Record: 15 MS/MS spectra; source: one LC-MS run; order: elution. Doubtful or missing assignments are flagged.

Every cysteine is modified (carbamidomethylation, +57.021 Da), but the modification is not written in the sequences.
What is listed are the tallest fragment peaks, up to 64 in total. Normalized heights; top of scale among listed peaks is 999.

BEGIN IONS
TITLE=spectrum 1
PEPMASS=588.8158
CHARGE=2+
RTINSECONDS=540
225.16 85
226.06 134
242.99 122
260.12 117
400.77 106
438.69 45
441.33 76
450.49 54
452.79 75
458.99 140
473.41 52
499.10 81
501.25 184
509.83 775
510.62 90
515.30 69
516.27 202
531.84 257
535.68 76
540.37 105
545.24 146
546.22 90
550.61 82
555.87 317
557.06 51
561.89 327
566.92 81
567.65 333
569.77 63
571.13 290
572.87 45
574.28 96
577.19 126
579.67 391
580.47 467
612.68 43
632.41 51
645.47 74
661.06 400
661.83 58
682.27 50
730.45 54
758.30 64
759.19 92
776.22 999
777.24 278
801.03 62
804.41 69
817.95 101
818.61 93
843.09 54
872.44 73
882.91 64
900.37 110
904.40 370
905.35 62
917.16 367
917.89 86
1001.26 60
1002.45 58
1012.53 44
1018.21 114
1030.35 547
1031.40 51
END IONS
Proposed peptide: SANKDSTNVIK
ID confidence: high
Error: +2.1 ppm; Cleavages seen: 9 of 10
Ions assigned: 260.12 y2 | 574.28 y5 | 661.06 y6 | 776.22 y7 | 904.40 y8 | 452.79 y8^2+ | 1018.21 y9 | 509.83 y9^2+ | 545.24 y10^2+ | 817.95 b8 | 917.16 b9 | 1030.35 b10 | 242.99 y2-NH3 | 758.30 y7-H2O | 759.19 y7-NH3 | 1001.26 y9-NH3 | 499.10 b5-NH3 | 801.03 b8-NH3 | 900.37 b9-NH3 | 1012.53 b10-H2O | 579.67 p-H2O^2+ | 580.47 p-NH3^2+ | 777.24 y7 isotope | 905.35 y8 isotope | 1031.40 b10 isotope

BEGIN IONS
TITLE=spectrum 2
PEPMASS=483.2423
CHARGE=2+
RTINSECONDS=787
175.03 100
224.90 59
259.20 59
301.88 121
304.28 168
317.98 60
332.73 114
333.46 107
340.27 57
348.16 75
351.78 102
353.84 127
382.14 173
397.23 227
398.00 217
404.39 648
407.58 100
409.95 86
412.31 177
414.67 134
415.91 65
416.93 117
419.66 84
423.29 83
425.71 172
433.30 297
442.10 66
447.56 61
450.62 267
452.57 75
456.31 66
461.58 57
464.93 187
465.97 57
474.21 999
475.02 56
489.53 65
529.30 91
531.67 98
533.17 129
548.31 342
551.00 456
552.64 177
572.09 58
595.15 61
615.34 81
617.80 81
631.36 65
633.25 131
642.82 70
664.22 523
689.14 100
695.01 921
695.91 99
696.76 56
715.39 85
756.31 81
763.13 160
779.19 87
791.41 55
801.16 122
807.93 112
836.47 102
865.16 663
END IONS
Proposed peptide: no reliable match

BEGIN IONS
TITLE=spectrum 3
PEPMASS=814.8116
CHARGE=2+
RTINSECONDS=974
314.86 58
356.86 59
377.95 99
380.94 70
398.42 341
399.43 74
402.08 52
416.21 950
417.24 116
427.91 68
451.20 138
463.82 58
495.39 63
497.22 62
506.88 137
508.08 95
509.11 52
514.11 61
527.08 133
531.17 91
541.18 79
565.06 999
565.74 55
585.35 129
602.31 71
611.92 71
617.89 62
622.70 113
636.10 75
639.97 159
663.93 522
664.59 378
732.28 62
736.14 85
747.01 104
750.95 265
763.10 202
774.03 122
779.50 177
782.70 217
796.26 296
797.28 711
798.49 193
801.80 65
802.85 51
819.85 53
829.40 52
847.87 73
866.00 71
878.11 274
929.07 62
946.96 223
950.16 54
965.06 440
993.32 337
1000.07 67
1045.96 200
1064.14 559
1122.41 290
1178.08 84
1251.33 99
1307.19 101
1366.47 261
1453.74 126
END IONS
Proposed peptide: DM[Oxidation]DEEDDVVNM[Oxidation]ER
ID confidence: high
Error: +6.7 ppm; Cleavages seen: 9 of 12
Ions assigned: 451.20 y3 | 565.06 y4 | 663.93 y5 | 763.10 y6 | 878.11 y7 | 993.32 y8 | 497.22 y8^2+ | 1122.41 y9 | 1251.33 y10 | 1366.47 y11 | 377.95 b3 | 506.88 b4 | 636.10 b5 | 750.95 b6 | 866.00 b7 | 965.06 b8 | 1064.14 b9 | 1178.08 b10 | 617.89 b5-H2O | 847.87 b7-H2O | 946.96 b8-H2O | 1307.19 b11-H2O

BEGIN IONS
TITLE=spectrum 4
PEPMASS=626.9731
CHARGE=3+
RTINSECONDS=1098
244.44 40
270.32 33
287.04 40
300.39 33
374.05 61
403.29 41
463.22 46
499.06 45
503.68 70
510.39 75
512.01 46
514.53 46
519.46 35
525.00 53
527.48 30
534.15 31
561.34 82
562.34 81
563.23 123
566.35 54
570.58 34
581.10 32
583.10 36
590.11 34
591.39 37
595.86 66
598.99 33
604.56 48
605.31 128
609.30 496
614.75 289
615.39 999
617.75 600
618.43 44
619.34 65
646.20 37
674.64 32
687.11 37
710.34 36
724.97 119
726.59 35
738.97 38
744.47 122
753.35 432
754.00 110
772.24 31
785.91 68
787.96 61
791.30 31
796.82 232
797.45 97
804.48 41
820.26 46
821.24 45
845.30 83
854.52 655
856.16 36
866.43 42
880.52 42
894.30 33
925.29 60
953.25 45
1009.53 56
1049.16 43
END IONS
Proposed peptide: GNDSGTGVAFTRNPATGEK
ID confidence: fairly high
Error: +5.7 ppm; Cleavages seen: 4 of 18
Ions assigned: 724.97 y14^2+ | 753.35 y15^2+ | 796.82 y16^2+ | 854.52 y17^2+ | 287.04 b3 | 374.05 b4 | 744.47 y15-H2O^2+ | 845.30 y17-H2O^2+

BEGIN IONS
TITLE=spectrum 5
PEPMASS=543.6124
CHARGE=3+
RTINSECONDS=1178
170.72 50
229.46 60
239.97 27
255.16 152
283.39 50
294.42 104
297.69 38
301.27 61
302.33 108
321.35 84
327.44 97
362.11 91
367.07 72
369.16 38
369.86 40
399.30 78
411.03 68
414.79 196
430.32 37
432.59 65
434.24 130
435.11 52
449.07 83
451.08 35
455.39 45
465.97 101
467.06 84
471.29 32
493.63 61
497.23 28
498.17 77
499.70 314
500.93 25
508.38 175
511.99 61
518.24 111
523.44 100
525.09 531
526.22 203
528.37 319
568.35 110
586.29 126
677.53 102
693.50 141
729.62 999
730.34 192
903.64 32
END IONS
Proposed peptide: not identified

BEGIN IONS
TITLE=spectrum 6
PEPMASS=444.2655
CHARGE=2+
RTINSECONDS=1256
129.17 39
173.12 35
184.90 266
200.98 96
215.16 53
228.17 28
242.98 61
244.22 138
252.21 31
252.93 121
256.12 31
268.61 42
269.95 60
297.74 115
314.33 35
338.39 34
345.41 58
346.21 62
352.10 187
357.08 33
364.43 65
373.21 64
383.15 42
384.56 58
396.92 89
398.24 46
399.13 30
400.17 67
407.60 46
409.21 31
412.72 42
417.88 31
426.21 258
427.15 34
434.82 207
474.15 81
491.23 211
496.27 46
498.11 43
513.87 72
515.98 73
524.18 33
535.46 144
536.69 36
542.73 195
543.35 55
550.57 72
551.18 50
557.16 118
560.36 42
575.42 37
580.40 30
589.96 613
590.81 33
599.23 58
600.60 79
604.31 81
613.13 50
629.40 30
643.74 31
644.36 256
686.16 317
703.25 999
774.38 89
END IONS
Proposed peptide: LAIVDATGK
ID confidence: low
Ions assigned: 491.23 y5 | 589.96 y6 | 703.25 y7 | 352.10 y7^2+ | 774.38 y8 | 184.90 b2 | 396.92 b4 | 686.16 y7-NH3 | 269.95 a3 | 434.82 p-H2O^2+ | 590.81 y6 isotope

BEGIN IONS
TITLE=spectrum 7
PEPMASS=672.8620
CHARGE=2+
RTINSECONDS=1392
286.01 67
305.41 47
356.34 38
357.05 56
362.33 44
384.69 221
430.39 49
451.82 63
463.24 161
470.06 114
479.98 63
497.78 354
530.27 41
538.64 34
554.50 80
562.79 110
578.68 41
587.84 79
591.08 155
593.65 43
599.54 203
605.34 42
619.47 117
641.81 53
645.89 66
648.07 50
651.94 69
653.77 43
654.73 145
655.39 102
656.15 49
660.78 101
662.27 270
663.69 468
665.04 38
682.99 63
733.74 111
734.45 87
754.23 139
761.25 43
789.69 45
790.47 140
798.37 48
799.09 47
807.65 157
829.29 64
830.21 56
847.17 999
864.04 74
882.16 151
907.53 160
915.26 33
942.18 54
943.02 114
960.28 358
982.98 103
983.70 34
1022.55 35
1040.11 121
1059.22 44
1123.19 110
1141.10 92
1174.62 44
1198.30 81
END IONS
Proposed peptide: GLDVIGQAQTGTGK
ID confidence: high
Error: +3.7 ppm; Cleavages seen: 9 of 13
Ions assigned: 463.24 y5 | 591.08 y6 | 662.27 y7 | 847.17 y9 | 960.28 y10 | 1059.22 y11 | 530.27 y11^2+ | 587.84 y12^2+ | 286.01 b3 | 682.99 b7 | 754.23 b8 | 882.16 b9 | 1040.11 b11 | 1198.30 b13 | 829.29 y9-H2O | 942.18 y10-H2O | 479.98 b5-H2O | 665.04 b7-H2O | 357.05 a4 | 470.06 a5 | 663.69 p-H2O^2+

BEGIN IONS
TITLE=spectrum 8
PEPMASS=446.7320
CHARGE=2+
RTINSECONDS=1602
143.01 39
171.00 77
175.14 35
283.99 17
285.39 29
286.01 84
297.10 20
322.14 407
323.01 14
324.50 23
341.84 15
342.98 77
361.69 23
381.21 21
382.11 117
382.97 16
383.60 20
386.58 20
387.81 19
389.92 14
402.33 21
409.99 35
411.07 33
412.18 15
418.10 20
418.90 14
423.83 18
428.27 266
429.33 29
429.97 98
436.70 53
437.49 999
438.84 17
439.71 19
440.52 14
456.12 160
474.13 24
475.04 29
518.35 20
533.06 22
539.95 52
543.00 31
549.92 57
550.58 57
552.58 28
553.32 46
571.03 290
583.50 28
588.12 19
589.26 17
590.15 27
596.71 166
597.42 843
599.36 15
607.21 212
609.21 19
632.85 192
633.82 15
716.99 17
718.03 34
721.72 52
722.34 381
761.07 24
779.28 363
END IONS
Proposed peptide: LGDGIDFR
ID confidence: high
Error: +4.9 ppm; Cleavages seen: 7 of 7
Ions assigned: 175.14 y1 | 322.14 y2 | 607.21 y5 | 722.34 y6 | 361.69 y6^2+ | 779.28 y7 | 171.00 b2 | 286.01 b3 | 342.98 b4 | 456.12 b5 | 571.03 b6 | 590.15 y5-NH3 | 143.01 a2 | 437.49 p-H2O^2+

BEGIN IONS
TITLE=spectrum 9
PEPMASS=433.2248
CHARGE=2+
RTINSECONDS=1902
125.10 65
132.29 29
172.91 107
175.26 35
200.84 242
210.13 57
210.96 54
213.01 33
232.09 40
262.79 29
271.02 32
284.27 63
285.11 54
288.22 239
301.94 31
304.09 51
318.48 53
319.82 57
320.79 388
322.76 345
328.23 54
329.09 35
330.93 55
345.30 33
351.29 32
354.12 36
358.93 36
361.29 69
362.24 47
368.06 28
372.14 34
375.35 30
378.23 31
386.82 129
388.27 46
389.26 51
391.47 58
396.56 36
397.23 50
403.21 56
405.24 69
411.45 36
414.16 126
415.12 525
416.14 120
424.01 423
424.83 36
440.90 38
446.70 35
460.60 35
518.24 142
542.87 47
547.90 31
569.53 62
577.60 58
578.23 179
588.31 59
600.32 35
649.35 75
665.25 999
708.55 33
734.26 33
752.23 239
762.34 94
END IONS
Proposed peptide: LSFDDLR
ID confidence: fairly high
Error: +1.1 ppm; Cleavages seen: 5 of 6
Ions assigned: 288.22 y2 | 403.21 y3 | 518.24 y4 | 665.25 y5 | 752.23 y6 | 578.23 b5 | 734.26 y6-H2O | 424.01 p-H2O^2+

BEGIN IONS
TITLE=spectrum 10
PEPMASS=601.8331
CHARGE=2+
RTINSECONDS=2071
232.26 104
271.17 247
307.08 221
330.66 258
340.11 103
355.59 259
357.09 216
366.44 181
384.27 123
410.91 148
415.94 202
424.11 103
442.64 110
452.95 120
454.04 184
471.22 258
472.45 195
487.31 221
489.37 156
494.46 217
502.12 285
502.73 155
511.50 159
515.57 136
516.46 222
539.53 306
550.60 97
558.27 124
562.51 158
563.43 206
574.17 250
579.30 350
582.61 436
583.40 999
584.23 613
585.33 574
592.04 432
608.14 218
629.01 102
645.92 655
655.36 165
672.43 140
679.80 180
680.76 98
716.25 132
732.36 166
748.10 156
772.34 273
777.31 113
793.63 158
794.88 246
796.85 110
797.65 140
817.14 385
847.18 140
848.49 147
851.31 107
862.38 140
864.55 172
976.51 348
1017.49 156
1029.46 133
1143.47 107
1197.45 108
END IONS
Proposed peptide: no reliable match

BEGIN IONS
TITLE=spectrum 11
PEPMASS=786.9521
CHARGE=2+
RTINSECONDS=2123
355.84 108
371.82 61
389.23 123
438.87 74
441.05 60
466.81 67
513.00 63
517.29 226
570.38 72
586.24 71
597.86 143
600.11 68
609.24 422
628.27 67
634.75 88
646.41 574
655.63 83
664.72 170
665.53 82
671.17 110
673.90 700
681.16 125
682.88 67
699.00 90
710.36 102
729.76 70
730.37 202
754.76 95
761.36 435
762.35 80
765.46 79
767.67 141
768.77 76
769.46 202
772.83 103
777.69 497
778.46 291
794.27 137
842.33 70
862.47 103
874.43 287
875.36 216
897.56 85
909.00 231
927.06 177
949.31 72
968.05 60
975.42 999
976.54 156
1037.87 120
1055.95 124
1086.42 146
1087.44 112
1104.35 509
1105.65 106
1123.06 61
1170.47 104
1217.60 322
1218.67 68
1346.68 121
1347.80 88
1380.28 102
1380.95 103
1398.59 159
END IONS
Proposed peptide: LLELETLDEKTIR
ID confidence: high
Error: +8.0 ppm; Cleavages seen: 11 of 12
Ions assigned: 389.23 y3 | 517.29 y4 | 646.41 y5 | 761.36 y6 | 874.43 y7 | 975.42 y8 | 1104.35 y9 | 1217.60 y10 | 609.24 y10^2+ | 1346.68 y11 | 673.90 y11^2+ | 730.37 y12^2+ | 1398.59 b12 | 628.27 y5-H2O | 1086.42 y9-H2O | 681.16 b6-H2O | 794.27 b7-H2O | 441.05 a4 | 570.38 a5 | 777.69 p-H2O^2+ | 762.35 y6 isotope | 976.54 y8 isotope | 1087.44 y9-H2O isotope | 1218.67 y10 isotope | 1347.80 y11 isotope

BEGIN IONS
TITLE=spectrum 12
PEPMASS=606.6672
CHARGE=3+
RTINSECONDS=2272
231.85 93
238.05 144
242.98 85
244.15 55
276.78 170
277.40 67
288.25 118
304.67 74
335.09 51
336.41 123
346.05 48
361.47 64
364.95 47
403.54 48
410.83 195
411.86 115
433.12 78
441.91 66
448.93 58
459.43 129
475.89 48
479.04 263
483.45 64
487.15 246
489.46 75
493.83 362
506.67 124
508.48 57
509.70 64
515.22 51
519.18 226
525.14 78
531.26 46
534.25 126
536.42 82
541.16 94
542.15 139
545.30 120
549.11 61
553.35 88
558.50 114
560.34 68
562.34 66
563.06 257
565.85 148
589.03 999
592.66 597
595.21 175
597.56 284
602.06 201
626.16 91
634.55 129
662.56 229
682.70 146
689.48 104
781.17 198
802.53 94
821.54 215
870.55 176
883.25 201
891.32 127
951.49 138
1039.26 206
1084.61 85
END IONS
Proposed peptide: no confident match

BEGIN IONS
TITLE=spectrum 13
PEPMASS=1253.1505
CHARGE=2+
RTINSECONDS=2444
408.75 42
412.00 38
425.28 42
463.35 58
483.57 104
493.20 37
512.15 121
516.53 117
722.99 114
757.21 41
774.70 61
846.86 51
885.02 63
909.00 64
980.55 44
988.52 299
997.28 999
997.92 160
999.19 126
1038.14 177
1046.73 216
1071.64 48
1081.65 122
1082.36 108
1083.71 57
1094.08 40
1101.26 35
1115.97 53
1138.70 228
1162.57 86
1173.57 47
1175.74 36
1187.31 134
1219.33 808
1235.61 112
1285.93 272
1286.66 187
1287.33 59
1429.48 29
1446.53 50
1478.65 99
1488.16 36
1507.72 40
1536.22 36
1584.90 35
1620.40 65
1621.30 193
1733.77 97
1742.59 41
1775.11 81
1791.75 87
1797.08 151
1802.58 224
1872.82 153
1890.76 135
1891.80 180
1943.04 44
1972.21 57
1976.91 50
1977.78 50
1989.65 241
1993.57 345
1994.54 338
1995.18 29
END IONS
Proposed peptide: DILAVPYDTAQVGYNNGVVNNLR
ID confidence: high
Error: +8.2 ppm; Cleavages seen: 14 of 22
Ions assigned: 999.19 y9 | 1162.57 y10 | 1219.33 y11 | 1446.53 y13 | 1733.77 y16 | 1993.57 y18 | 997.28 y18^2+ | 1046.73 y19^2+ | 1082.36 y20^2+ | 1138.70 y21^2+ | 512.15 b5 | 1187.31 b11 | 1286.66 b12 | 1620.40 b15 | 1791.75 b17 | 1890.76 b18 | 1989.65 b19 | 1429.48 y13-NH3 | 1976.91 y18-NH3 | 1872.82 b18-H2O | 1478.65 a14 | 988.52 b9 or y18-H2O^2+ | 1891.80 b18 isotope | 1977.78 y18-NH3 isotope | 1994.54 y18 isotope

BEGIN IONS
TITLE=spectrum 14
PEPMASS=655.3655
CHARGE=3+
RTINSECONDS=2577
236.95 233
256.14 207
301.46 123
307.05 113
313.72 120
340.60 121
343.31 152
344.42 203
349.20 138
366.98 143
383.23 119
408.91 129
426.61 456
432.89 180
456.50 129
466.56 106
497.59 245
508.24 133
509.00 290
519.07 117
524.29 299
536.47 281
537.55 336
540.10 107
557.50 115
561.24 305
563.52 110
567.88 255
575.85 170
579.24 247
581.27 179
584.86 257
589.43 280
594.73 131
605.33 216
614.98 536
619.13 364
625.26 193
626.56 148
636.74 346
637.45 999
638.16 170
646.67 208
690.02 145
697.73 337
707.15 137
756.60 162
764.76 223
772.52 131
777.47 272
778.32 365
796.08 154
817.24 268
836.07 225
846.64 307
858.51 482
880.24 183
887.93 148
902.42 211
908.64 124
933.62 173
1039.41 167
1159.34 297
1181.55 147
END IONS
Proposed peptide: no peptide assigned

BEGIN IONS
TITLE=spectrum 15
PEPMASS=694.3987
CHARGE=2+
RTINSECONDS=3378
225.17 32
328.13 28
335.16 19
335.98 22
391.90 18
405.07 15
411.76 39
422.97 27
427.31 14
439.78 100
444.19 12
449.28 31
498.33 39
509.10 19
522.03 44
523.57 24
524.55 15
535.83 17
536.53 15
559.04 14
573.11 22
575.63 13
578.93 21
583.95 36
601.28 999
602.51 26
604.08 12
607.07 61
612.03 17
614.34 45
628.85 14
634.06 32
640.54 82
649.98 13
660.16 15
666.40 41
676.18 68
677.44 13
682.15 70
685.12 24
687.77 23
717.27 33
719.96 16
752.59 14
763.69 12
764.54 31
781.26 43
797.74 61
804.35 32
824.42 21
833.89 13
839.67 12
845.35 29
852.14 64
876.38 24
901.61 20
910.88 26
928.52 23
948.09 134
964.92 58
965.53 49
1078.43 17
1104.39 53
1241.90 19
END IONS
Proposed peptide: DAPGVDILAILYK
ID confidence: high
Error: +5.0 ppm; Cleavages seen: 6 of 12
Ions assigned: 422.97 y3 | 607.07 y5 | 948.09 y8 | 1104.39 y10 | 601.28 y11^2+ | 439.78 b5 | 781.26 b8 | 852.14 b9 | 685.12 p-H2O^2+

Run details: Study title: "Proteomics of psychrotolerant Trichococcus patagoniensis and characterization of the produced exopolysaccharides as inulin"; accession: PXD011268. In terms of species, the sample is from Trichococcus patagoniensis. The sample: strain: DSM 18806T; material: cells; treatment: growth at 0 °C; extract: French press lysate, in-gel tryptic digest; fraction: gel slice a. Proteins were proteolysed with trypsin. Instrument used: LTQ Orbitrap. Fragmentation used: CID. Fragment masses are of low resolution, good to about 0.5 m/z.